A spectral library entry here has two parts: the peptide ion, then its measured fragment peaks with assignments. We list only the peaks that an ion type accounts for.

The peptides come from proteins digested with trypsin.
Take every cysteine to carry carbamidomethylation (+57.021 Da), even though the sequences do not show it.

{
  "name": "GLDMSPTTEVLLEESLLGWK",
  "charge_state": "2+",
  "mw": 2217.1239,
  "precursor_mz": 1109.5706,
  "Mz": [129.1020, 143.1177, 147.1126, 159.0914, 171.1125, 219.0795, 229.1180, 286.1392, 334.1064, 390.2130, 429.1969, 476.2156, 503.2970, 504.2108, 528.2667, 616.3792, 641.3475, 703.4109, 832.4576, 961.4981, 1074.5828, 1187.6671, 1286.7334, 1415.7751, 1516.8278, 1714.9242],
  "ab": [14, 20, 27, 17, 29, 19, 12, 100, 17, 46, 21, 12, 26, 28, 25, 12, 20, 31, 34, 53, 55, 71, 34, 26, 18, 77],
  "label": ["y1-H2O", "a2", "y1", "immonium W", "b2", "MS internal", "LD internal", "b3", "DMS internal", "y3", "PTTE internal", "a5", "y4", "b5", "PTTEV internal", "y5", "PTTEVL internal", "y6", "y7", "y8", "y9", "y10", "y11", "y12", "y13", "y15"]
}
Probability correct: 95%

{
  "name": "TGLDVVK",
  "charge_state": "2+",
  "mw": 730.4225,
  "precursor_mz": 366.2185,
  "Mz": [129.1022, 130.0863, 131.0815, 147.1127, 159.0763, 187.1077, 201.1231, 215.1023, 228.1704, 229.1177, 246.1810, 286.1386, 328.1865, 345.2491, 357.2129, 385.2075, 387.1862, 460.2758, 573.3602, 630.3808],
  "ab": [54, 30, 27, 60, 31, 16, 15, 15, 11, 9, 50, 35, 24, 21, 24, 36, 10, 53, 43, 100],
  "label": ["y1-H2O", "y1-NH3", "a2", "y1", "b2", "DV-CO internal", "LD-CO internal", "DV internal", "y2-H2O", "LD internal", "y2", "GLD internal", "LDV internal", "y3", "prec-H2O++", "GLDV internal", "b4", "y4", "y5", "y6"]
}
Probability correct: 99%

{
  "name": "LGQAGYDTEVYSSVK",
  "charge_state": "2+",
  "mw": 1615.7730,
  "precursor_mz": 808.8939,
  "Mz": [101.0712, 129.1022, 136.0754, 147.1124, 171.1125, 186.0870, 200.1023, 257.1241, 271.1761, 299.1707, 333.2121, 342.2131, 370.2076, 420.2443, 583.3070, 682.3754, 714.8346, 811.4169, 912.4648, 1009.4907, 1027.4919, 1190.5555, 1229.5647, 1247.5763, 1318.6132, 1503.6964],
  "ab": [37, 14, 20, 13, 18, 22, 10, 17, 9, 70, 13, 9, 13, 27, 40, 22, 22, 15, 39, 7, 60, 32, 7, 100, 67, 6],
  "label": ["immonium Q", "y1-H2O", "immonium Y", "y1", "b2", "GQ internal", "QA internal", "GQA internal", "a3", "b3", "y3", "a4", "b4", "y4", "y5", "y6", "y13-H2O++", "y7", "y8", "y9-H2O", "y9", "y10", "y11-H2O", "y11", "y12", "y14"]
}
Probability correct: 99%

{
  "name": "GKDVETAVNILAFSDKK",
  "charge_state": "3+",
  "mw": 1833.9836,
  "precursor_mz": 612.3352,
  "Mz": [120.0808, 129.1022, 130.0862, 147.1126, 186.1235, 187.1074, 275.2072, 477.2653, 624.3343, 695.3707, 701.3448, 800.4139, 808.4551, 914.4575, 921.5442, 1027.5410, 1035.5825],
  "ab": [49, 100, 20, 35, 27, 15, 30, 14, 31, 67, 31, 20, 53, 45, 14, 18, 15],
  "label": ["immonium F", "y1-H2O", "y1-NH3", "y1", "b2", "y3-NH3++", "y2", "y4", "y5", "y6", "b7", "b8", "y7", "b9", "y8", "b10", "y9"]
}
Probability correct: 99%

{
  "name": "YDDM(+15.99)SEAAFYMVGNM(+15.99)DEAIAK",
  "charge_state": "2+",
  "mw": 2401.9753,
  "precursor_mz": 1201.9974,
  "Mz": [129.1024, 136.0756, 147.1128, 217.0819, 218.1497, 279.0974, 331.2334, 394.1237, 402.2700, 463.1472, 531.3134, 646.3404, 793.3778, 881.3010, 900.4425, 907.4149, 964.4383, 999.5076, 1063.5074, 1130.5480, 1194.5486, 1293.6145, 1357.6093, 1440.6770, 1504.6838, 1511.7136],
  "ab": [19, 29, 19, 15, 33, 10, 17, 84, 26, 12, 21, 19, 11, 11, 45, 10, 100, 22, 47, 27, 50, 32, 39, 16, 33, 11],
  "label": ["y1-H2O", "immonium Y", "y1", "SE internal", "y2", "b2", "y3", "b3", "y4", "M(+15.99)DEA internal", "y5", "y6", "y7", "b8-H2O", "y9-CH4SO", "y8", "y9", "y10-CH4SO", "y10", "y11-CH4SO", "y11", "y12-CH4SO", "y12", "y13-CH4SO", "y13", "y14-CH4SO"]
}
Probability correct: 99%